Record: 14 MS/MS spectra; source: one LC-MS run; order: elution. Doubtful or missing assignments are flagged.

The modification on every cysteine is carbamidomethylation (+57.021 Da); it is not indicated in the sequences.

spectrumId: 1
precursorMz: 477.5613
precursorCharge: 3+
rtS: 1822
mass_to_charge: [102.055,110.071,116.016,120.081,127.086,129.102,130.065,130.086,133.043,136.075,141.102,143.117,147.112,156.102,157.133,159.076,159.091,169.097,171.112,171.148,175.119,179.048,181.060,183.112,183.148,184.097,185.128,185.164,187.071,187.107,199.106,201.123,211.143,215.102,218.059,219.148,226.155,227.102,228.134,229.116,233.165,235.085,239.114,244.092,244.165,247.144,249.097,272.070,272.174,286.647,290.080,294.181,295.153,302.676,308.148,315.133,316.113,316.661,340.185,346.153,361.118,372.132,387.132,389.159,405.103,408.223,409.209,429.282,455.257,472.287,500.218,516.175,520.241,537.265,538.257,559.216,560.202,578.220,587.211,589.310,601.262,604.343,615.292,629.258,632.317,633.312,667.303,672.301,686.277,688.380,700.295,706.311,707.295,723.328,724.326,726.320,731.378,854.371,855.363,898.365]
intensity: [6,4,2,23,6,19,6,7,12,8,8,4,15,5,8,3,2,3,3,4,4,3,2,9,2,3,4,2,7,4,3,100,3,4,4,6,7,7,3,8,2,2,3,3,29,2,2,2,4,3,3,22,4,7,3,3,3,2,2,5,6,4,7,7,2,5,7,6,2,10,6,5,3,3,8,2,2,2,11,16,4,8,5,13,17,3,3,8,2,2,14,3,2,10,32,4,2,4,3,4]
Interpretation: LPECEAVCGK[Carbamyl]PK 0.90
Bonds covered: 9 of 11 | Measured neutral mass: 1429.662 Da
Annotated peaks:
y1 147.112
y2 244.165
y4 472.287
y5 632.317
y5^2 316.661
y6 731.378
b2 211.143
b3 340.185
b4 500.218
b5 629.258
b6 700.295
y1-H2O 129.102
y1-NH3 130.086
y2-H2O 226.155
y4-NH3 455.257
y4-NH3^2 228.134
y5-NH3 615.292
y5-NH3^2 308.148
a2 183.148
a5 601.262
a6 672.301
imm E 102.055
imm C(cam) 133.043

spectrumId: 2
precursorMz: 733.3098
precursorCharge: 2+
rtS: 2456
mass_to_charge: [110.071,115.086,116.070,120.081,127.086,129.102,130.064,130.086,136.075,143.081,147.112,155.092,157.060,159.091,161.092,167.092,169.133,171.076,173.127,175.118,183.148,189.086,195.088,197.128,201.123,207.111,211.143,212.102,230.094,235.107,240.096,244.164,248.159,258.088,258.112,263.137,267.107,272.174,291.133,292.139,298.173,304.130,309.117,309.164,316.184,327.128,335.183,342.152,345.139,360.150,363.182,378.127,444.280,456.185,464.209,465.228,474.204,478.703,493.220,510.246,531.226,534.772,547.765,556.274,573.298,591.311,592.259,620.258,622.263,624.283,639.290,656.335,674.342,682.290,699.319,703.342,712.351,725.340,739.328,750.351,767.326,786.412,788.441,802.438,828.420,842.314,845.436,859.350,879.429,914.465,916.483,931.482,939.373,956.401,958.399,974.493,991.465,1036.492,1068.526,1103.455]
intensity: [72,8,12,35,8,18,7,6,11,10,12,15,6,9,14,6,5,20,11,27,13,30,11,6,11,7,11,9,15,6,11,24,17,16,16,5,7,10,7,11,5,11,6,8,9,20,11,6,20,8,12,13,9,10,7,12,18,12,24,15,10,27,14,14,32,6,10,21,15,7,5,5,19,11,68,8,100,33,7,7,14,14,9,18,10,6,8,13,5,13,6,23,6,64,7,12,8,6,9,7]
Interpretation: STSSFPCPAGHFNG 0.99
Bonds covered: 7 of 13 | Measured neutral mass: 1464.605 Da | Specificity: one end was not made by the enzyme
Annotated peaks:
y4 474.204
y5 531.226
y7 699.319
y8 859.350
y9 956.401
y9^2 478.703
y10 1103.455
b2 189.086
y7-NH3 682.290
y8-NH3 842.314
y9-NH3 939.373
b2-H2O 171.076
b4-H2O 345.139
a2 161.092
int GHF 342.152
int PAGHF 510.246
int PCPAGH 620.258
int PAGHFN 624.283
imm H 110.071
imm F 120.081

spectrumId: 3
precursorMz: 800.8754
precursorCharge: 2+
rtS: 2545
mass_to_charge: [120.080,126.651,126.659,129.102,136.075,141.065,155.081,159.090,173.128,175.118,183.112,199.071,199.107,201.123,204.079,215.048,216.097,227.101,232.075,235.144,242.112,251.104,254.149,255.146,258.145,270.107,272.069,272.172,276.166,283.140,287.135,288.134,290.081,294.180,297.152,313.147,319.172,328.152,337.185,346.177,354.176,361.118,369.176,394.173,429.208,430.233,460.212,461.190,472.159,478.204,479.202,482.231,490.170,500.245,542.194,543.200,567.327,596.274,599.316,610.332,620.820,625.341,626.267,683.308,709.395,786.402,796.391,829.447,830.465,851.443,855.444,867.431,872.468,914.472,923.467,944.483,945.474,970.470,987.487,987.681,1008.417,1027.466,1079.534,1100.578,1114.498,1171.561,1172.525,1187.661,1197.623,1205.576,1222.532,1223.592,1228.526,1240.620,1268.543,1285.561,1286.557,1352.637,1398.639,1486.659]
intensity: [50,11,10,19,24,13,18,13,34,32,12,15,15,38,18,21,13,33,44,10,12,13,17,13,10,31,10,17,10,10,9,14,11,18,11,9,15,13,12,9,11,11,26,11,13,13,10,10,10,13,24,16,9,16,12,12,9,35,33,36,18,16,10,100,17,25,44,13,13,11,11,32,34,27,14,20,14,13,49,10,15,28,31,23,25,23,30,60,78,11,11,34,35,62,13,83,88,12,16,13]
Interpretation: ACEPGVDYVYK[Carbamyl]TR 0.90
Bonds covered: 8 of 12 | Measured neutral mass: 1599.736 Da
Annotated peaks:
y1 175.118
y2 276.166
y4 610.332
y5 709.395
y6 872.468
y7 987.487
y10 1240.620
y10^2 620.820
b2 232.075
b3 361.118
y3-NH3 430.233
y6-NH3 855.444
y7-NH3 970.470
y10-NH3 1223.592
y11-NH3 1352.637
a2 204.079
imm Y 136.075

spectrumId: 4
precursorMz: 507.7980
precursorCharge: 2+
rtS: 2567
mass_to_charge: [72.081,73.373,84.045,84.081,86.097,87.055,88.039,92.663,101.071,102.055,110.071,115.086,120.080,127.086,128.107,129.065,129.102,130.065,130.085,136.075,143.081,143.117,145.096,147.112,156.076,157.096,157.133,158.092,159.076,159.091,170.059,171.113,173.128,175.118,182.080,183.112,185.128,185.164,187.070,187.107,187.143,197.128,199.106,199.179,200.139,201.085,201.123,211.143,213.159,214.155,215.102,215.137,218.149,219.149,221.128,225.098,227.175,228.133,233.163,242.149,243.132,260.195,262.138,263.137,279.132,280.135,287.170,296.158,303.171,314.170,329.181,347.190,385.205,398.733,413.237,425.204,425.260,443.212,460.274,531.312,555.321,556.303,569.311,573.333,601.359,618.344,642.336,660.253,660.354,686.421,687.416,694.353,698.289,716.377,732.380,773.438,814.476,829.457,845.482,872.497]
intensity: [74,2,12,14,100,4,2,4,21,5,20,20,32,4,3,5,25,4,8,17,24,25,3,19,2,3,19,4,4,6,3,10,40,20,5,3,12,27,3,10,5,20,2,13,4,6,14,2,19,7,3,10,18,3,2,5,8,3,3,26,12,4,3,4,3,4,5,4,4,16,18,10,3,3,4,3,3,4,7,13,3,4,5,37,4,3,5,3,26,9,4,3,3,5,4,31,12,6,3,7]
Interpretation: [Carbamyl]-VVSLSTPIR 0.60
Measured neutral mass: 1013.581 Da
Annotated peaks:
y1 175.118
y5 573.333
y5^2 287.170
y6 686.421
b1 143.081
b2 242.149
b3 329.181
y1-NH3 158.092
y5-H2O 555.321
y5-NH3 556.303
a1 115.086
a2 214.155
imm V 72.081
imm L/I 86.097

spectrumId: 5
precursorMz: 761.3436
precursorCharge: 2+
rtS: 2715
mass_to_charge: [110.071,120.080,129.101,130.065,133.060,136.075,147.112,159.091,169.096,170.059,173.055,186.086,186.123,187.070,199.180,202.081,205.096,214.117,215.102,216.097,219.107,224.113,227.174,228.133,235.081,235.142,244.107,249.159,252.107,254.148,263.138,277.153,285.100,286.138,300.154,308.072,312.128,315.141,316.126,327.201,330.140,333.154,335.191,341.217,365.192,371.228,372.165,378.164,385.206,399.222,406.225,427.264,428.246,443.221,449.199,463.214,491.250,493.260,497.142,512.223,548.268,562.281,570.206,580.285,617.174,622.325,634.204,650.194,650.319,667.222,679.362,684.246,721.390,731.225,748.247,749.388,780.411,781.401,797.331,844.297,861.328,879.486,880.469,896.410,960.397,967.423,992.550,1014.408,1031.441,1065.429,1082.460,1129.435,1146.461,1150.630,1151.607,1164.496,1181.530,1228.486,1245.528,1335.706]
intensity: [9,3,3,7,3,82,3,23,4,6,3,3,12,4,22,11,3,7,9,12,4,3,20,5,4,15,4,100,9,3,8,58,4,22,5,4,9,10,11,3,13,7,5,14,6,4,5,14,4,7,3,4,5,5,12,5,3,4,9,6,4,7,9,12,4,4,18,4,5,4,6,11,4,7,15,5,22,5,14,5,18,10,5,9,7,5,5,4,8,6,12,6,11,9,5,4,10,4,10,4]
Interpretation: IYVDAVINHM[Oxidation]CGN 0.99
Bonds covered: 9 of 12 | Measured neutral mass: 1520.673 Da | Specificity: one end was not made by the enzyme
Annotated peaks:
y1 133.060
y4 497.142
y5 634.204
y6 748.247
y7 861.328
y8 960.397
y9 1031.441
y10 1146.461
y11 1245.528
b2 277.153
b4 491.250
b5 562.281
y2-NH3 173.055
y5-CH4SO 570.206
y5-NH3 617.174
y6-CH4SO 684.246
y6-NH3 731.225
y7-CH4SO 797.331
y7-NH3 844.297
y9-NH3 1014.408
y10-CH4SO 1082.460
y10-NH3 1129.435
y11-CH4SO 1181.530
a2 249.159
int VDA 286.138
int VIN 327.201
int INH 365.192
int YVD 378.164
int VDAV 385.206
int DAVI 399.222
int YVDA 449.199
int INHM[Oxidation] 512.223
imm H 110.071
imm Y 136.075

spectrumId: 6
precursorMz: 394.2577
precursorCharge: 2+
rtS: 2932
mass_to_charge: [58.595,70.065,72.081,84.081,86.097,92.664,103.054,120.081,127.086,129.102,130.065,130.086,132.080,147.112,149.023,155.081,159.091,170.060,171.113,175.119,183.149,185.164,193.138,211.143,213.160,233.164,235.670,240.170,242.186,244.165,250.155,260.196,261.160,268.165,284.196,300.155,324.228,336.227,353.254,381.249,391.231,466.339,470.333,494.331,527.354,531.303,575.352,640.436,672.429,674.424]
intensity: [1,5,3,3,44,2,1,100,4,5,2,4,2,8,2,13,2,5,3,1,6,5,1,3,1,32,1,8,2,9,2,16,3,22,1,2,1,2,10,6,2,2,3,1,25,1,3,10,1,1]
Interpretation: FLGPIIK 0.95
Bonds covered: 5 of 6 | Measured neutral mass: 786.501 Da | Specificity: one end was not made by the enzyme
Annotated peaks:
y1 147.112
y2 260.196
y4 470.333
y4^2 235.670
y5 527.354
y6 640.436
b2 261.160
y1-H2O 129.102
y1-NH3 130.086
y2-H2O 242.186
a2 233.164
int GP-CO 127.086
int GP 155.081
int LG 171.113
int PI-CO 183.149
int PI 211.143
int LGP 268.165
int PII 324.228
int LGPI 381.249
imm P 70.065
imm K-NH3 84.081
imm L/I 86.097
imm F 120.081

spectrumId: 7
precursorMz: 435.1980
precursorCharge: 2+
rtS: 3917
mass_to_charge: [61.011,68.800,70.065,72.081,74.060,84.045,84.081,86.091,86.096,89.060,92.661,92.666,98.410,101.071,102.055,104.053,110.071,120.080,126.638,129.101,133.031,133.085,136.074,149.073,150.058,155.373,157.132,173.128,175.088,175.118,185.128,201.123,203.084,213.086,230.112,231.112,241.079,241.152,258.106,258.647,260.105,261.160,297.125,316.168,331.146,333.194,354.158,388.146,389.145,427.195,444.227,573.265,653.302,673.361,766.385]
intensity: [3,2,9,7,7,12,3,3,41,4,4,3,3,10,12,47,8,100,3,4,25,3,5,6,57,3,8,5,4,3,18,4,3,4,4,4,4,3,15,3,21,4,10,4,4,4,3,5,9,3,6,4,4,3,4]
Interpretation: LAMQEFM 0.95
Bonds covered: 5 of 6 | Measured neutral mass: 868.381 Da | Specificity: one end was not made by the enzyme
Annotated peaks:
y1 150.058
y2 297.125
b2 185.128
b3 316.168
b4 444.227
b5 573.265
b4-NH3 427.195
a2 157.132
int AM-CO 175.088
int AM 203.084
int QE-CO 230.112
int QE 258.106
int MQ 260.105
int MQE 389.145
imm E-H2O 84.045
imm L/I 86.096
imm Q 101.071
imm E 102.055
imm M 104.053
imm F 120.080

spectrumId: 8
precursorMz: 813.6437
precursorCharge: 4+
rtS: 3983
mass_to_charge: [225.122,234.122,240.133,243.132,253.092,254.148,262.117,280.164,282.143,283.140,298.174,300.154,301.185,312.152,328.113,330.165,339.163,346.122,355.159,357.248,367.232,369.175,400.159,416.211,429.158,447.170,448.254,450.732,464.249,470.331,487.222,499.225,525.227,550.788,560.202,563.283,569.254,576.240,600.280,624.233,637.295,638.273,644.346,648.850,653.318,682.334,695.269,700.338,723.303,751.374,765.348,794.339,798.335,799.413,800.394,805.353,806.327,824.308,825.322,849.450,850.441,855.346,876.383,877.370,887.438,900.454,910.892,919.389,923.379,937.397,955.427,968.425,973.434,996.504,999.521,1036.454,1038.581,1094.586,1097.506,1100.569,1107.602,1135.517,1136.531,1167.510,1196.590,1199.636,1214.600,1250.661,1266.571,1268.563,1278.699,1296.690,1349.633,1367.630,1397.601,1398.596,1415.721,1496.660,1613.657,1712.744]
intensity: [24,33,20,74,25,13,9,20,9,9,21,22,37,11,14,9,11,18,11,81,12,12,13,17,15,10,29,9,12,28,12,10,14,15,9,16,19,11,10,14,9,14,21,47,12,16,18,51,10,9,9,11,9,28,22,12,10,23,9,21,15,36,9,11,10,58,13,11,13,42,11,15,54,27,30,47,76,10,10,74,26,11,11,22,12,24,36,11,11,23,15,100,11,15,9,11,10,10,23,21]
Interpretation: LESEETMVLEAHDAQGDVPVTVTVHDFPGK selected as M+1 0.85
Bonds covered: 12 of 29 | Measured neutral mass: 3250.546 Da (M+1 peak)
Annotated peaks:
y3 301.185
y4 448.254
y5 563.283
y5^2 282.143
y6 700.338
y7 799.413
y8 900.454
y8^2 450.732
y9 999.521
y10 1100.569
y10^2 550.788
y11 1199.636
y12 1296.690
y12^2 648.850
b2 243.132
b3 330.165
y6-H2O 682.334
b2-H2O 225.122
b3-H2O 312.152
b17-H2O^2 919.389
int PVT-H2O 280.164
int PVT 298.174
int ESE-H2O 328.113
int ESE 346.122
int GDVP 369.175
int HDF 400.159
int SEET 447.170
int VHDF 499.225

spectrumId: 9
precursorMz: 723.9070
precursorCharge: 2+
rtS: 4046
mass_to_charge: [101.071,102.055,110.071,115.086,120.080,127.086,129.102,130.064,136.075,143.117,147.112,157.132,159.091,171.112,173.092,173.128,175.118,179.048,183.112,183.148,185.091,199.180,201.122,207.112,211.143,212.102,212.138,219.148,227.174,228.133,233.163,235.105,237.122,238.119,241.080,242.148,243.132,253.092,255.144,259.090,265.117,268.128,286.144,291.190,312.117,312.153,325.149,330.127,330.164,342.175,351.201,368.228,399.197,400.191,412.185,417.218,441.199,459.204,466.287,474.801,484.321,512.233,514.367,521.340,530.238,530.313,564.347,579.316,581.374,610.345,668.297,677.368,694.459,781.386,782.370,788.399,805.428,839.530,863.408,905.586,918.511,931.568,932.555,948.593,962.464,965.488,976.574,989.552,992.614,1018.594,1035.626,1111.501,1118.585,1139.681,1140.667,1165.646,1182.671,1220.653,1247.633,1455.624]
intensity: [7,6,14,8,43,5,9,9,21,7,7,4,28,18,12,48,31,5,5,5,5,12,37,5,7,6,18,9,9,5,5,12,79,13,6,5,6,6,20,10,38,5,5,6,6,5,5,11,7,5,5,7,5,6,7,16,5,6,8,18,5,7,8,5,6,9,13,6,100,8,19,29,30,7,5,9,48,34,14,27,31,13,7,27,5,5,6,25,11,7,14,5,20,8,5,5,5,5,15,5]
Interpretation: TYFSPR[Deamidated]IPPLVR 0.90
Bonds covered: 7 of 11 | Measured neutral mass: 1445.799 Da
Annotated peaks:
y1 175.118
y4 484.321
y5 581.374
y6 694.459
y8 948.593
y8^2 474.801
y9 1035.626
b2 265.117
b3 412.185
y5-NH3 564.347
y8-NH3 931.568
y8-NH3^2 466.287
y9-NH3 1018.594
a2 237.122
int SPR[Deamidated] 342.175
int PR[Deamidated]I 368.228
imm F 120.080
imm Y 136.075

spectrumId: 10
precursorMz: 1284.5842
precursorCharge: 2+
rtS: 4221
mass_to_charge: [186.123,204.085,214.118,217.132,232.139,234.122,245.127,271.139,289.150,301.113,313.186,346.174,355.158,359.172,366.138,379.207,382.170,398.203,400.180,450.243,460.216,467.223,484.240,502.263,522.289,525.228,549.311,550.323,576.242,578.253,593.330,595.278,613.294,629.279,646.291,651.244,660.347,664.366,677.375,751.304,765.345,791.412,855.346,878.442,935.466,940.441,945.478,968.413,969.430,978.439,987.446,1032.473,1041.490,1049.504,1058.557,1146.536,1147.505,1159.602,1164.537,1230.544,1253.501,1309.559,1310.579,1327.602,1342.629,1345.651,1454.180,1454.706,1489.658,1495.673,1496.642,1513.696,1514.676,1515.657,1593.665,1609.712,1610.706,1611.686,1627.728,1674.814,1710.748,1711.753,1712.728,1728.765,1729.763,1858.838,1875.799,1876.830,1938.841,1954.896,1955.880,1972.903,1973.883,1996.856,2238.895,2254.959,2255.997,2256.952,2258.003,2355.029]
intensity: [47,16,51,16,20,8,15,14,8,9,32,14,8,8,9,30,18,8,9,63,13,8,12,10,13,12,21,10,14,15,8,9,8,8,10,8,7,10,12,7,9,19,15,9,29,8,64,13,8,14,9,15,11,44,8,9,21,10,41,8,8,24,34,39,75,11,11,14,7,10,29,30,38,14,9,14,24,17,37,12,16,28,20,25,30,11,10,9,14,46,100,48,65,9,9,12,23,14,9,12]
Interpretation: unidentified
Measured neutral mass: 2567.154 Da

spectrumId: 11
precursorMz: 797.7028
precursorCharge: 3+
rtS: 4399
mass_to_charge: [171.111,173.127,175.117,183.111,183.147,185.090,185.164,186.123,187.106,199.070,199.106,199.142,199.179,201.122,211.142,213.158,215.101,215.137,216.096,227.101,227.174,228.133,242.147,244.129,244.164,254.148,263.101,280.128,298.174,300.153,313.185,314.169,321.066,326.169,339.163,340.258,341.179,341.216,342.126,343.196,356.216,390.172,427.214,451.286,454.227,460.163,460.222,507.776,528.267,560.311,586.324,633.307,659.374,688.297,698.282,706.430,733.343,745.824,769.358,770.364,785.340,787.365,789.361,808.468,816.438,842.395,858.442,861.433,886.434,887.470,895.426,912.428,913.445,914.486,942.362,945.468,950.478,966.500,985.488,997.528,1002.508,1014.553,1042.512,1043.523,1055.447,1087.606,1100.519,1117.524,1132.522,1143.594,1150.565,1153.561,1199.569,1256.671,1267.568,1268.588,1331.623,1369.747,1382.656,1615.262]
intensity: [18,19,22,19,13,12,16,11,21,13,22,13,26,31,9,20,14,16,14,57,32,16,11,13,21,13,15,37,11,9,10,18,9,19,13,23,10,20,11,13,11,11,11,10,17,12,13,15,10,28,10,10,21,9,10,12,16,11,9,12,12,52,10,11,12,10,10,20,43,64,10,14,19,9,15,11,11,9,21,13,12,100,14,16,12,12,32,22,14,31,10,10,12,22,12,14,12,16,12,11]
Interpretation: TPEVTCVVVDVSQEDPEVQFN 0.99
Bonds covered: 11 of 20 | Measured neutral mass: 2390.087 Da | Specificity: one end was not made by the enzyme
Annotated peaks:
y2 280.128
y6 733.343
b2 199.106
b4 427.214
b5 528.267
b6 688.297
b7 787.365
b8 886.434
b9 985.488
b10 1100.519
b11 1199.569
y2-NH3 263.101
y3-H2O 390.172
b7-H2O 769.358
b12-H2O 1268.588
a2 171.111
a3 300.153

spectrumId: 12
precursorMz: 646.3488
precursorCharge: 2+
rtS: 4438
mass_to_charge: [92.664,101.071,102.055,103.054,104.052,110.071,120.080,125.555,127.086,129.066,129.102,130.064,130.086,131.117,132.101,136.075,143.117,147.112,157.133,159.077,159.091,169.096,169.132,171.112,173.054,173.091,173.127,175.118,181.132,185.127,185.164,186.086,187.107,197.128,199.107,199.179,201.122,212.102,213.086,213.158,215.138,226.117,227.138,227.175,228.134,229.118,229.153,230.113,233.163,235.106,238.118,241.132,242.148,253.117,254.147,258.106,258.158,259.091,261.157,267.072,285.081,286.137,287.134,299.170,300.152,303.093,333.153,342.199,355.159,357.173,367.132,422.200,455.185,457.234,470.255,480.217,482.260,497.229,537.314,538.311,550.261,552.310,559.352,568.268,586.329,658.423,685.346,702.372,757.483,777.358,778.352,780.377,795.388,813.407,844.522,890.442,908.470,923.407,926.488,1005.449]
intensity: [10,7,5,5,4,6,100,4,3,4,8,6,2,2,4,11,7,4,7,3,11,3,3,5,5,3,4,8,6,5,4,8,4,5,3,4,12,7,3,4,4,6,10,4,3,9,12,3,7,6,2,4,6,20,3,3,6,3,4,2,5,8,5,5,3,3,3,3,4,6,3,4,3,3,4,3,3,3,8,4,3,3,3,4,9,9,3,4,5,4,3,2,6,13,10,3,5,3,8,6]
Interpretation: LDIQGTGQLLFS 0.99
Bonds covered: 7 of 11 | Measured neutral mass: 1290.683 Da | Specificity: one end was not made by the enzyme
Annotated peaks:
y2 253.117
b2 229.118
b3 342.199
b4 470.255
b7 685.346
b8 813.407
b9 926.488
y2-H2O 235.106
b8-H2O 795.388
b9-H2O 908.470
a2 201.122
int QGT 287.134
int IQG 299.170
int DIQ 357.173
imm Q 101.071
imm F 120.080

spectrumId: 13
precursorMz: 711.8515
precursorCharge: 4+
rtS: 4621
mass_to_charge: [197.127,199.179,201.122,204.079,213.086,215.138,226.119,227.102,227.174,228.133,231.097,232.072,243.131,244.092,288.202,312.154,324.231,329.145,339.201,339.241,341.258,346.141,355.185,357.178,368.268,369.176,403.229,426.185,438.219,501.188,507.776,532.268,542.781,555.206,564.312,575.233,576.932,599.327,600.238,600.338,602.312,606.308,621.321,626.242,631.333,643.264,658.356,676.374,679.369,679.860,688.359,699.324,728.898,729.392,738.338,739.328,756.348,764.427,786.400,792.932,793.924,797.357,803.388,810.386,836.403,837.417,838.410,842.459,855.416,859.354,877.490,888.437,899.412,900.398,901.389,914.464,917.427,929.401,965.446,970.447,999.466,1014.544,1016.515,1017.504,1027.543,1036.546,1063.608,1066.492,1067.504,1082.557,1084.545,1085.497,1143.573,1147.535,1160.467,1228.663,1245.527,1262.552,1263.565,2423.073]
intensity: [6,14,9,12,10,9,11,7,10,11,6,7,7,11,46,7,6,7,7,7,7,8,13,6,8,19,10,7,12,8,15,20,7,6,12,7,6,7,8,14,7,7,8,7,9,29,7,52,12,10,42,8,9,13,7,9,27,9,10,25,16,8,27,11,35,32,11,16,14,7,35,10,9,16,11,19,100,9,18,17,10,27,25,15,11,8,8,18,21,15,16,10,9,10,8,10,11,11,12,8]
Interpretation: CAPGVDVCTEAVGAVETIHGQFSLAVR selected as M+1 0.99
Bonds covered: 13 of 26 | Measured neutral mass: 2843.377 Da (M+1 peak)
Annotated peaks:
y8 877.490
y9 1014.544
y9^2 507.776
y10^2 564.312
y11 1228.663
y12^2 679.369
y13^2 728.898
y14^2 764.427
y15^2 792.932
y16^2 842.459
b2 232.072
b6 600.238
b7 699.324
b8 859.354
b11 1160.467
b21-H2O^2 1067.504
a2 204.079

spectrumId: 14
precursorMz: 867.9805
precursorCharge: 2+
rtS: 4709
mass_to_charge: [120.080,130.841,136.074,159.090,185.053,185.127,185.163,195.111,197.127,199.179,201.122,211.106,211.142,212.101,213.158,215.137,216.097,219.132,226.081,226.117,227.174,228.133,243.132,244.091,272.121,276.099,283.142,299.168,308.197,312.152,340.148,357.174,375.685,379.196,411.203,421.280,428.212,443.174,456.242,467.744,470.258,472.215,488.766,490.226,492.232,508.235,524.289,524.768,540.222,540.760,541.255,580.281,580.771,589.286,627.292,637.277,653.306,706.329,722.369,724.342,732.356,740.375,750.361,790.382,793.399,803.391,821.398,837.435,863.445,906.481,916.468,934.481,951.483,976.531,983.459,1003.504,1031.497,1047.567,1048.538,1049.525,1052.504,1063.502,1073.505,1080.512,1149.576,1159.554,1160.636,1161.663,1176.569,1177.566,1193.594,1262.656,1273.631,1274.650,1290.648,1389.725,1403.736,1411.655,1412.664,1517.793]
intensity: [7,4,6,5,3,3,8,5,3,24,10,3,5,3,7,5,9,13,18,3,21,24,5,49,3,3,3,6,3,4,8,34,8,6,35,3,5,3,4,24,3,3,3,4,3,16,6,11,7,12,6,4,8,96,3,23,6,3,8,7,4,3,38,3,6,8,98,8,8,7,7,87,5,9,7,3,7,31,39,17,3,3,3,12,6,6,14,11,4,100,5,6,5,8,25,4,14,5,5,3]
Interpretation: none found
Measured neutral mass: 1733.946 Da

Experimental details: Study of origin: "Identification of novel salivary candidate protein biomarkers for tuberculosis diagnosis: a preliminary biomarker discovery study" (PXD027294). Organism: Homo sapiens. Sample details: material: saliva. Enzyme: trypsin. Data were collected with HCD fragmentation on Q Exactive.